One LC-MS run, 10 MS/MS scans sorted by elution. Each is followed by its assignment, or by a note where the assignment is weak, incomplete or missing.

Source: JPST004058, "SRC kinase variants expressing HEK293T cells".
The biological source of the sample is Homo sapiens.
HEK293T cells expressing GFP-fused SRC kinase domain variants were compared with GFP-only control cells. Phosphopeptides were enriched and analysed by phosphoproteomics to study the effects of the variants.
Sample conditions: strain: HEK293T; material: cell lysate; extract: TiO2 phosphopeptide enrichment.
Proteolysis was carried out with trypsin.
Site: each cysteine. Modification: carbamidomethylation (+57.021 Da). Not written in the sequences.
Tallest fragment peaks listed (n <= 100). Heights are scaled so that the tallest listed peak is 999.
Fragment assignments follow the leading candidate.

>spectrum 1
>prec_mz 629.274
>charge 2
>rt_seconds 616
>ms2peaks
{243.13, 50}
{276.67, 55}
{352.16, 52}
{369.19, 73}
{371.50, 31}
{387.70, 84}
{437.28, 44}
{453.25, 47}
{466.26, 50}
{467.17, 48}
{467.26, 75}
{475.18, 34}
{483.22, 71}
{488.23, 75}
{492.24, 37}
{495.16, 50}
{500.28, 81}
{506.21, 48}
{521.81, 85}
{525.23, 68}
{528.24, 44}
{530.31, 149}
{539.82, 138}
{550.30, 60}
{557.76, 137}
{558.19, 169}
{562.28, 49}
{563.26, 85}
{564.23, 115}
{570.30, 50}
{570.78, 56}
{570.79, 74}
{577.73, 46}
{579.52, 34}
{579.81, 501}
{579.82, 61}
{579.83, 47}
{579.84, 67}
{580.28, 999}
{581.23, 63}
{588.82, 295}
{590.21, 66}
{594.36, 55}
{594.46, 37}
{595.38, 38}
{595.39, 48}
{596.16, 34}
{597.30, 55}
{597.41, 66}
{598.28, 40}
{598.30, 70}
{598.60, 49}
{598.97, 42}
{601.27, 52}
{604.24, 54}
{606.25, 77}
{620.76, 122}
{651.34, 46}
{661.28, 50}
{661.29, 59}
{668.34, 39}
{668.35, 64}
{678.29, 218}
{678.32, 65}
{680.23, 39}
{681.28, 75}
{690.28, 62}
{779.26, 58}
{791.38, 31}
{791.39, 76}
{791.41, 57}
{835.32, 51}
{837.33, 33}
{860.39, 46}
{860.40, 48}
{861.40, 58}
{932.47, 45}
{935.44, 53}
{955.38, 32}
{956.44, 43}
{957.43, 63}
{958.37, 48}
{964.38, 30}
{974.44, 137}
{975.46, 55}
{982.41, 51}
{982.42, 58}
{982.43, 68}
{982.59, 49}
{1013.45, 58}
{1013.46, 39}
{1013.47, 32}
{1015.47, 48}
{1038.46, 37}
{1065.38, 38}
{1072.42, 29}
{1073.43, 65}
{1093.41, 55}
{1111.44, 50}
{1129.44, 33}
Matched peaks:
y4: 492.24
y5: 563.26
y6: 678.29
y7: 791.38
y8: 958.37
y9: 1072.42
b4: 467.17
b10: 1111.44
y6-NH3: 661.28
y8-H3PO4: 860.40
y9-H3PO4: 974.44
b4-H3PO4: 369.19
b6-H3PO4: 597.30
b7-H3PO4: 668.34
b8-H2O: 835.32
b9-H2O: 964.38
b10-H3PO4: 1013.45
b10-H2O: 1093.41
precursor-H3PO4++: 580.28
precursor-NH3++: 620.76
Leading candidate: GKNS[Phospho]IDASEEK 0.99
Calculated mass: 1256.5286 Da | Intensity explained: 29% | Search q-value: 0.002 | Source protein: Lymphoid-specific helicase (HELLS, Q9NRZ9) | Neutral mass: 1256.533 Da | Residues whose order the peaks leave open: G1-K2, S8-E10

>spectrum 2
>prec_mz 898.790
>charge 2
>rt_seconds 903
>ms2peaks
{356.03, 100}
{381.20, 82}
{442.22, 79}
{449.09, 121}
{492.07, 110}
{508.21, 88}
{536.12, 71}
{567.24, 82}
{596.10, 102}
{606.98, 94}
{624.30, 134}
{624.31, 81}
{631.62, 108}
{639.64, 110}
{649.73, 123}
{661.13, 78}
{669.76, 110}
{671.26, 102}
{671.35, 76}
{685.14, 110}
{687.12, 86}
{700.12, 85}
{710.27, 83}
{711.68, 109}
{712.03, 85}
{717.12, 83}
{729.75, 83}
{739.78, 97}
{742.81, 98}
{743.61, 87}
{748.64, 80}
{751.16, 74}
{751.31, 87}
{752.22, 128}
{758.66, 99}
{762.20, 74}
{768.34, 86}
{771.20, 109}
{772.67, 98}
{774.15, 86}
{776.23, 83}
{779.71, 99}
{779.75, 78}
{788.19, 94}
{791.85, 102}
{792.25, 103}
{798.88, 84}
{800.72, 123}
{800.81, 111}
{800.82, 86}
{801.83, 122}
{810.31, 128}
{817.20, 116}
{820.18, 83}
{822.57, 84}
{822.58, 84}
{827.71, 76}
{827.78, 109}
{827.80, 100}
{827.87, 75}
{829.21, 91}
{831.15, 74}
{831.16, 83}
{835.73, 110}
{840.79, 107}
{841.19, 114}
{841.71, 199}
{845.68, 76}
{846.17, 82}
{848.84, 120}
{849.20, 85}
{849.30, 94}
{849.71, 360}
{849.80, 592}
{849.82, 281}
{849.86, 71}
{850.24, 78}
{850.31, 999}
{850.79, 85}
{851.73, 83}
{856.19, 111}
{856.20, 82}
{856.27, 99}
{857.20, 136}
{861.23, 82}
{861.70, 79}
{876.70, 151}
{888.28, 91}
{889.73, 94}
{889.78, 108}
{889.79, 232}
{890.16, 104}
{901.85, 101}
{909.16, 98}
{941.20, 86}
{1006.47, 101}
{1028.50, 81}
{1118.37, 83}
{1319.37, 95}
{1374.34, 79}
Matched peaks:
y5: 624.30
b6: 776.23
b11: 1374.34
y9-H2O: 1118.37
b12-H2O++: 752.22
precursor-H3PO4++: 849.80
precursor-H2O++: 889.79
Leading candidate: KPS[Phospho]TS[Phospho]DDS[Phospho]DSNFEK 0.20; else KPS[Phospho]T[Phospho]SDDS[Phospho]DSNFEK 0.05
Localization is not certain.
Neutral mass: 1795.565 Da

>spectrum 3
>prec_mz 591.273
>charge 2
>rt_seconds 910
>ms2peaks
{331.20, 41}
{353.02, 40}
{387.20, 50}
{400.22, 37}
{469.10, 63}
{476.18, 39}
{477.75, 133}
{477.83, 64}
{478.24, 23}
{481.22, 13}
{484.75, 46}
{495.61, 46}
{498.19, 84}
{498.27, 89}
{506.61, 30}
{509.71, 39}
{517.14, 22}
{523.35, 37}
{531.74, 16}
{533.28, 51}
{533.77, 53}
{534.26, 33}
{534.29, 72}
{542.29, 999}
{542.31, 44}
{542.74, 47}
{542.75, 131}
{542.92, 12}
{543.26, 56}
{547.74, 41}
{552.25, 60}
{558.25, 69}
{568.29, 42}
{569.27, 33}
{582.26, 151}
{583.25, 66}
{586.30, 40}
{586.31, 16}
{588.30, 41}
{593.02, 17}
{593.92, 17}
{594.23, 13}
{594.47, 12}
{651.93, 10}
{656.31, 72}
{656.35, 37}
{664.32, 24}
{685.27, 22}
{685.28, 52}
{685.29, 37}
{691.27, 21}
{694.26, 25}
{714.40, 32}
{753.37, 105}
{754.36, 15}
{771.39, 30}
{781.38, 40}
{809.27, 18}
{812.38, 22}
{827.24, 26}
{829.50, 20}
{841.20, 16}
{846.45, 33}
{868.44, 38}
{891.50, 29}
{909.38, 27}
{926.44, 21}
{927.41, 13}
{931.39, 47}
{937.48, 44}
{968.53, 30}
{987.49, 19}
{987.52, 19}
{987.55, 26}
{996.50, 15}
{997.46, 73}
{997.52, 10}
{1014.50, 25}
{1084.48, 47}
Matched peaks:
y4: 498.19
y6: 812.38
y8: 997.46
y9: 1084.48
y9++: 542.75
b5: 498.27
b7: 771.39
b8: 868.44
y4-H3PO4: 400.22
y5-H3PO4: 586.30
y6-H3PO4: 714.40
y7-NH3: 909.38
b7-H2O: 753.37
b7-NH3: 754.36
b9-NH3++: 509.71
precursor-H3PO4++: 542.29
precursor-H2O++: 582.26
Leading candidate: PSANKWSPS[Phospho]K 0.55; else PSANKWS[Phospho]PSK 0.45
Localization is not certain.
Source protein: Junctophilin-1 (JPH1, Q9HDC5) | Neutral mass: 1180.531 Da

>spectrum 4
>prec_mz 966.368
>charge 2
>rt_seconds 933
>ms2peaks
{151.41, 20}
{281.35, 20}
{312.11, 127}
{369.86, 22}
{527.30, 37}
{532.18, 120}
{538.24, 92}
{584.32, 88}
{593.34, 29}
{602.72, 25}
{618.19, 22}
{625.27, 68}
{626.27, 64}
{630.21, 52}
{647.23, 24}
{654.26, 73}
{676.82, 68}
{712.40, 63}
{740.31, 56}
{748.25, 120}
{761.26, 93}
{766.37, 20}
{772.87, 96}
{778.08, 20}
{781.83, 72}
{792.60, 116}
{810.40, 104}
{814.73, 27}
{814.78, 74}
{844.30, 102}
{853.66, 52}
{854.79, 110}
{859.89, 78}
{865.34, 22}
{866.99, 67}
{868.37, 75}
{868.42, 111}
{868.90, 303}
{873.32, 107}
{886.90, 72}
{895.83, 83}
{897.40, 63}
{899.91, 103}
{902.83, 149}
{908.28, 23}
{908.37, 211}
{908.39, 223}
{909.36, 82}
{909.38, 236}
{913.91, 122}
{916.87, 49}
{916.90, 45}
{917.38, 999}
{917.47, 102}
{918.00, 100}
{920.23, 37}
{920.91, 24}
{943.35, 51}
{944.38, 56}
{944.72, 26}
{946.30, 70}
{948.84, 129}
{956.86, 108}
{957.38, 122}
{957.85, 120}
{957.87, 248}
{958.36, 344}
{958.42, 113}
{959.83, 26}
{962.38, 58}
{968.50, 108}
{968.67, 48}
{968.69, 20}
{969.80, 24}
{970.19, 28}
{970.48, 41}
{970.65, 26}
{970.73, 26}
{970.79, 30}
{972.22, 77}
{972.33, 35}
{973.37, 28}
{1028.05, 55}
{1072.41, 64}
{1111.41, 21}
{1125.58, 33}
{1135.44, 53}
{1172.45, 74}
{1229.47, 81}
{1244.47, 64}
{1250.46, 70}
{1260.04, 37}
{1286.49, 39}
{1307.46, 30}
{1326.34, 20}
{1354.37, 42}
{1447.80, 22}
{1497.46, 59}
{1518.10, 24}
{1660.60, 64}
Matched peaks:
y4: 538.24
y5: 625.27
y6: 740.31
y7: 868.37
y10: 1250.46
b8: 897.40
b11: 1307.46
b11++: 654.26
y5-H3PO4: 527.30
b6-H3PO4: 584.32
precursor-H3PO4++: 917.38
precursor-H2O++: 957.38
precursor-NH3++: 957.85
Leading candidate: S[Phospho]SARLSQSS[Phospho]QDSS[Phospho]PVR 0.20; else SSARLS[Phospho]QSS[Phospho]QDSS[Phospho]PVR 0.05; else SS[Phospho]ARLSQSS[Phospho]QDSS[Phospho]PVR 0.05
Localization is not certain.
Neutral mass: 1930.721 Da

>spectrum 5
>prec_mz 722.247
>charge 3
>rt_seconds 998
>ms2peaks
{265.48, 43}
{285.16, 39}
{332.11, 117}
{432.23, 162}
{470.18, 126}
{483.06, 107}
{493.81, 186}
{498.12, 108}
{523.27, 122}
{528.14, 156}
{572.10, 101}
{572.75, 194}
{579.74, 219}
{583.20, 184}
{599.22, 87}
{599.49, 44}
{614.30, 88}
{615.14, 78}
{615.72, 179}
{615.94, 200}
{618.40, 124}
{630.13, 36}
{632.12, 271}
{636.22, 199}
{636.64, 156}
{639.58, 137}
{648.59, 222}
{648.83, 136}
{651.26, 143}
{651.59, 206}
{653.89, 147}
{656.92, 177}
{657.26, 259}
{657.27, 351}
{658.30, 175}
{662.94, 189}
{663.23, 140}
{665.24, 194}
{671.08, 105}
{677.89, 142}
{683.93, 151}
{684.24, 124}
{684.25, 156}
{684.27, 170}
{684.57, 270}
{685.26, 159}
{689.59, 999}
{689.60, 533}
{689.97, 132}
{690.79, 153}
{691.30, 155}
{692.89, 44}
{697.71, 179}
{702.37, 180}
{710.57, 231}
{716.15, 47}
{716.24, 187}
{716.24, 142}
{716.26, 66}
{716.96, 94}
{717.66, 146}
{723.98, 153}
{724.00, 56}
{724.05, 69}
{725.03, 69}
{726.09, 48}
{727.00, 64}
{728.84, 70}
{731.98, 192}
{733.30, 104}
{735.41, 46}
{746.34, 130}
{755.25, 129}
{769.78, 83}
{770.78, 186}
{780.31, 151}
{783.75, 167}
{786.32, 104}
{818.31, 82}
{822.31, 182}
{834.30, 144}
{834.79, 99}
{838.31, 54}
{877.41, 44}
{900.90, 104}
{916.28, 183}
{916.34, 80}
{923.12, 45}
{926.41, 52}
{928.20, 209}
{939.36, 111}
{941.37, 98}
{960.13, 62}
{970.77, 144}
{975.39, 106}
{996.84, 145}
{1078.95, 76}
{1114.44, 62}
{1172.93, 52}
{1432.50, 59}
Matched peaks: no ion series assigned
Leading candidate: no confident match
Neutral mass: 2163.719 Da

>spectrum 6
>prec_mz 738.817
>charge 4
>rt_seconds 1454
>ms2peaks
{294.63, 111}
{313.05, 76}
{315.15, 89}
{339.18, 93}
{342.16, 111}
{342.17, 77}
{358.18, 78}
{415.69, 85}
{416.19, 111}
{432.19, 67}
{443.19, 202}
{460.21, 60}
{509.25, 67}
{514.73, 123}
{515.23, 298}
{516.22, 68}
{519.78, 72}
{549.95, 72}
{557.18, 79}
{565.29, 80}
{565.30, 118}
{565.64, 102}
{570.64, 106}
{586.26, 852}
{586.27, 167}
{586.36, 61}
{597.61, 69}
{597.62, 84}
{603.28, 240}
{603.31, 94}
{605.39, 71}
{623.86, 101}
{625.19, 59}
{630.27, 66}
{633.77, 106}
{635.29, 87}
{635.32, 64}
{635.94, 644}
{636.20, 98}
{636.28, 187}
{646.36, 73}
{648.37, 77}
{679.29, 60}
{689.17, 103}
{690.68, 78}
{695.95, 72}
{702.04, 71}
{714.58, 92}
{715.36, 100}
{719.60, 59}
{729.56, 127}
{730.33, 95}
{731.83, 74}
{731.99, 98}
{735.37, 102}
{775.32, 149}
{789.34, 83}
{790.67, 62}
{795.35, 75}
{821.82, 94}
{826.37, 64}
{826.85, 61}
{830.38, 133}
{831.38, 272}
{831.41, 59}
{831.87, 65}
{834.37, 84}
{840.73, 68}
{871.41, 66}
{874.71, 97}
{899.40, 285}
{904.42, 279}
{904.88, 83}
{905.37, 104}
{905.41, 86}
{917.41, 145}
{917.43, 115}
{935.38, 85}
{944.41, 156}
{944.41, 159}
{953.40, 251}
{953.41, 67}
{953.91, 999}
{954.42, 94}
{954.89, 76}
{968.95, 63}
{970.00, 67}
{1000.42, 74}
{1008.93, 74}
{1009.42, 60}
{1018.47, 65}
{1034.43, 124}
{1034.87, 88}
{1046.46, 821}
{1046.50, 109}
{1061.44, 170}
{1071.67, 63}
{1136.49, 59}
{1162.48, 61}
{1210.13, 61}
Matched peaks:
y13++: 775.32
y16++: 904.88
y17++: 953.40
y17+++: 635.94
y19++: 1061.44
y21+++: 789.34
b5: 515.23
b6: 586.26
b7++: 342.16
b8: 830.38
b8++: 415.69
b9: 917.41
b10: 1046.46
y7-H3PO4: 715.36
y7-H3PO4++: 358.18
y17-H3PO4++: 904.42
y17-H2O++: 944.41
y18-H3PO4++: 968.95
y18-H2O++: 1008.93
y18-NH3++: 1009.42
b9-H2O: 899.40
b10-H2O++: 514.73
b8++ iso1: 416.19
b8 iso1: 831.38
y17++ iso1: 953.91
Leading candidate: RGEGDAPFSEPGTTSTQRPS[Phospho]S[Phospho]PETATK as its M+1 isotope 0.35; else RGEGDAPFSEPGTTS[Phospho]TQRPSS[Phospho]PETATK as its M+1 isotope 0.30; else RGEGDAPFSEPGTTST[Phospho]QRPSS[Phospho]PETATK as its M+1 isotope 0.10
Localization is not certain.
Neutral mass: 2951.239 Da (M+1 peak)

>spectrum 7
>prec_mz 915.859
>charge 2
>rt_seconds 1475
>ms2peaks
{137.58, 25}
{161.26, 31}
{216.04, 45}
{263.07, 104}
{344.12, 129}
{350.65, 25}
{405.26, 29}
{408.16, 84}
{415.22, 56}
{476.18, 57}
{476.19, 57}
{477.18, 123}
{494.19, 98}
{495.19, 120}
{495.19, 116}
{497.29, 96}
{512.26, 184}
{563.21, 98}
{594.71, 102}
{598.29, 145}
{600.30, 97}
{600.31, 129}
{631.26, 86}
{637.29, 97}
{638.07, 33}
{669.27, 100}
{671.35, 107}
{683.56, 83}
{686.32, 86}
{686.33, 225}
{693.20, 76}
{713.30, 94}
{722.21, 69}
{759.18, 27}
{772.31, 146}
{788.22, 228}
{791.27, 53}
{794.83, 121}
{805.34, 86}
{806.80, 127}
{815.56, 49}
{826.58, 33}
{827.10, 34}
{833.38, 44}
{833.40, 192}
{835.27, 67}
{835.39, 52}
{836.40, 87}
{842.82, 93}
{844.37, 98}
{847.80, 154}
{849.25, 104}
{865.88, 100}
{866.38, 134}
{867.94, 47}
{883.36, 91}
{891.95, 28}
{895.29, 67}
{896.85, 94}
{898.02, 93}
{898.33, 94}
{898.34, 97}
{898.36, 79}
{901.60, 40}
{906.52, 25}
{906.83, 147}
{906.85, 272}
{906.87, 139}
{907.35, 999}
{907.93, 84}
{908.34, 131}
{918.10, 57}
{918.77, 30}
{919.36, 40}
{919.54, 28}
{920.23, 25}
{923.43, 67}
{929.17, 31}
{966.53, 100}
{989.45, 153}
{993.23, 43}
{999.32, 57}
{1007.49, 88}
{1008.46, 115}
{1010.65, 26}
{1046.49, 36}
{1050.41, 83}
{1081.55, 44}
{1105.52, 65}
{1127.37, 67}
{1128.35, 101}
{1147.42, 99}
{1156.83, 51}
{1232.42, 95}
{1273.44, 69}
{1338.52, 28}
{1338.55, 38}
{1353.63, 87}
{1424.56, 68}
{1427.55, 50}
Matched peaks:
y3: 415.22
y4: 512.26
y6: 686.33
y7: 833.40
y11++: 669.27
y12: 1424.56
b4: 494.19
b10: 1232.42
y9-H2O: 989.45
y14-NH3++: 842.82
b4-H2O: 476.18
b5-H2O: 563.21
b9-H2O: 1127.37
b9-NH3: 1128.35
precursor-H2O++: 906.85
precursor-NH3++: 907.35
Y(ph) immonium: 216.04
Leading candidate: ENYSSY[Phospho]SSFSSPHMK 0.90
Calculated mass: 1829.6968 Da | Intensity explained: 31% | Source protein: DBIRD complex subunit ZNF326 (ZNF326, Q5BKZ1) | Neutral mass: 1829.703 Da | Residues whose order the peaks leave open: E1-Y3, S5-S8, H13-K15

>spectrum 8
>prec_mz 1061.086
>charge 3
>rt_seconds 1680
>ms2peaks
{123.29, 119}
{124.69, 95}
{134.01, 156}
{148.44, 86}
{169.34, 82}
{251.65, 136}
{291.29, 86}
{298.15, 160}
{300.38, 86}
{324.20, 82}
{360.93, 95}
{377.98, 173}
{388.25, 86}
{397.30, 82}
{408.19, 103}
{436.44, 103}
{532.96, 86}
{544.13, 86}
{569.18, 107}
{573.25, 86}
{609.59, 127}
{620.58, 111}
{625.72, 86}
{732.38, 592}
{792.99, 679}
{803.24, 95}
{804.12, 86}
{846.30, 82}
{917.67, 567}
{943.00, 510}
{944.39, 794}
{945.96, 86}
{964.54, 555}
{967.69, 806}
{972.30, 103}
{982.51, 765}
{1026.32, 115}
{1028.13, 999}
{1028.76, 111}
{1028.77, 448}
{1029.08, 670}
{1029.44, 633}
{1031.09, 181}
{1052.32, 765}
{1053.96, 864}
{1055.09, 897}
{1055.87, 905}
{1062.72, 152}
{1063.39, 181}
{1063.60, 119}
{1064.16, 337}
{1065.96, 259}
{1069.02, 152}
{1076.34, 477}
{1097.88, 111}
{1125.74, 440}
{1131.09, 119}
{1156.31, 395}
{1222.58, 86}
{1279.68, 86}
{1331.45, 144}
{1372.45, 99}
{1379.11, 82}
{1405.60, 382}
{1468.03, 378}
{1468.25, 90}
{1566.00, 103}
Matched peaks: no ion series assigned
Leading candidate: no confident match
Neutral mass: 3180.236 Da

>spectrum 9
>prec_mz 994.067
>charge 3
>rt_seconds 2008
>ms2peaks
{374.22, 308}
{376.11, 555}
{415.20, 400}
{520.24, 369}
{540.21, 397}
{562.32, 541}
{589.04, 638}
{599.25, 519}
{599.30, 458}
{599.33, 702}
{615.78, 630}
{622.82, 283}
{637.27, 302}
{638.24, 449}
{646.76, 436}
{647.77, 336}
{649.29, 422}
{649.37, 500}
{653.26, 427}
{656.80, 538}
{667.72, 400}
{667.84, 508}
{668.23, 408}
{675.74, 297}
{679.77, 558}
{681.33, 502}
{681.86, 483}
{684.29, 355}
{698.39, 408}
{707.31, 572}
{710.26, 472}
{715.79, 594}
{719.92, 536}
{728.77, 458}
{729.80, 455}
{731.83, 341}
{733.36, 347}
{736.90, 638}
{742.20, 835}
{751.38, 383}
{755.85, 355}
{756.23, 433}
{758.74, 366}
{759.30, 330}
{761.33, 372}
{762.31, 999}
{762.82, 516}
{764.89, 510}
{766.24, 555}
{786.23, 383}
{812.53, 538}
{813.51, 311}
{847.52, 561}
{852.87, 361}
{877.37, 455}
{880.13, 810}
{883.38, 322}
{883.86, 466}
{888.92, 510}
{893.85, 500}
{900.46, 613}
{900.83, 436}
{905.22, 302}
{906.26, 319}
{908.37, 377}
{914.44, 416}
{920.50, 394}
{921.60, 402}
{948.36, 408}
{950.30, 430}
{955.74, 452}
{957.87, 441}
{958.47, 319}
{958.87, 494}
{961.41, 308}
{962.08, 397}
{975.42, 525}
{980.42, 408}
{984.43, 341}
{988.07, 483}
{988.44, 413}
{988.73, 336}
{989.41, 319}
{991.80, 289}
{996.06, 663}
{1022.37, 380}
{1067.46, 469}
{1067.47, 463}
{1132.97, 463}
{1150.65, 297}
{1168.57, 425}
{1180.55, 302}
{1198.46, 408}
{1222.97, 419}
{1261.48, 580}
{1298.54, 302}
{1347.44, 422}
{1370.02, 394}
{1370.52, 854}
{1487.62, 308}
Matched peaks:
y7: 883.38
y9: 1067.46
y10: 1180.55
b6: 599.25
b7: 766.24
b17++: 900.83
b18-H2O++: 948.36
precursor-H3PO4+++: 961.41
precursor-H2O+++: 988.07
Leading candidate: SHSESAS[Phospho]PSALS[Phospho]SSPNNLSPTGWS[Phospho]QPK 0.20; else SHSESAS[Phospho]PSALS[Phospho]SSPNNLS[Phospho]PTGWSQPK 0.15; else SHSESAS[Phospho]PS[Phospho]ALSSSPNNLSPT[Phospho]GWSQPK 0.05; else SHSESAS[Phospho]PSALSSS[Phospho]PNNLSPT[Phospho]GWSQPK 0.05
Localization is not certain.
Neutral mass: 2979.179 Da

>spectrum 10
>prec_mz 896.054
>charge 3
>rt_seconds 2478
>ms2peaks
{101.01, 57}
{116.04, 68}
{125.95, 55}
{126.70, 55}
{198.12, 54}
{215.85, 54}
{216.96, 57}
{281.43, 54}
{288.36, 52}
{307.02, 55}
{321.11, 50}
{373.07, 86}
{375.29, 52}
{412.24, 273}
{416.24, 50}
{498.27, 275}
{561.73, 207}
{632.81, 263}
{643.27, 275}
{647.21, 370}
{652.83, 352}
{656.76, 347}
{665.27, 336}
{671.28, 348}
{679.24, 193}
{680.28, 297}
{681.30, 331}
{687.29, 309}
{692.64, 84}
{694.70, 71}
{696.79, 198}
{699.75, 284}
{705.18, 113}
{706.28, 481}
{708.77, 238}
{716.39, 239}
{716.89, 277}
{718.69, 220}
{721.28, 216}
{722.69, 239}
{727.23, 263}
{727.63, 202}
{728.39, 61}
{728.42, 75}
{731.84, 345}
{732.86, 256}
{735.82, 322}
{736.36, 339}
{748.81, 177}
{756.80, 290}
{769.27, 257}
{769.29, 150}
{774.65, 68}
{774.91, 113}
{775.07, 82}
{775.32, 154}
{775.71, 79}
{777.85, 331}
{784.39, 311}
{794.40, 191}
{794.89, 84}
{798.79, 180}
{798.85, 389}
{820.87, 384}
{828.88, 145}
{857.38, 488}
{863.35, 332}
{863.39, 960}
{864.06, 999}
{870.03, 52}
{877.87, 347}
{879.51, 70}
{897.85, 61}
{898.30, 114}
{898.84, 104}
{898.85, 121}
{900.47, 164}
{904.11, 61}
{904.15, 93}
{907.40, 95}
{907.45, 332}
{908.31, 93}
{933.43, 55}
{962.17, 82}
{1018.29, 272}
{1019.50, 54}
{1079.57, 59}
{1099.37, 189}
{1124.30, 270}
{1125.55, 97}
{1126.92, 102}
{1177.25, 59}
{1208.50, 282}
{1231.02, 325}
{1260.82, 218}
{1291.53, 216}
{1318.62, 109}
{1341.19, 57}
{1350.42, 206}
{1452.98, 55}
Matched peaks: no ion series assigned
Leading candidate: none found
Neutral mass: 2685.140 Da